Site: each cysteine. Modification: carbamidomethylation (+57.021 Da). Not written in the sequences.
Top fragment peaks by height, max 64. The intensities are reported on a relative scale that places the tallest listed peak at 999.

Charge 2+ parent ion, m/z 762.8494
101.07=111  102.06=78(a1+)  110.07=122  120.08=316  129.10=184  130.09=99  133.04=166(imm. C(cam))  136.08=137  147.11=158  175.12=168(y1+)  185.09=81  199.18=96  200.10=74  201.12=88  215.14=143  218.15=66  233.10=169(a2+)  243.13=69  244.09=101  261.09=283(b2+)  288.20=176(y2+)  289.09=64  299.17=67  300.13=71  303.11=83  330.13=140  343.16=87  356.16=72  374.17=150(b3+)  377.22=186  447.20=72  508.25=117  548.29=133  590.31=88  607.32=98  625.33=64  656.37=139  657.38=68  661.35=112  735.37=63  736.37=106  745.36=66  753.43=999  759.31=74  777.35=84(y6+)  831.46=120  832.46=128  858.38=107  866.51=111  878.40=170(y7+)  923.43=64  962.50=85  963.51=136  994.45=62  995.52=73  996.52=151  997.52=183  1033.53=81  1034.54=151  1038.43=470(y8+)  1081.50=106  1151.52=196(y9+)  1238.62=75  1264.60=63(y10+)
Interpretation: EMLICTNMEDLR (very high)
Formula: C61H105N17O22S3
Calculated mass: 1523.6782 Da
Matched intensity: 25%
From protein: Septin-10 (SEPTIN10, Q9P0V9)
Species: Homo sapiens
Neutral mass: 1523.684 Da

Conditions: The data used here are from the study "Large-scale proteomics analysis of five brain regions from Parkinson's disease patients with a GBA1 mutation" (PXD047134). The sample under study is from Homo sapiens. Recorded for this sample: material: brain tissue; clinical group: idiopathic Parkinson's disease. The proteins were cleaved with trypsin. Measured on Q Exactive HF (HCD).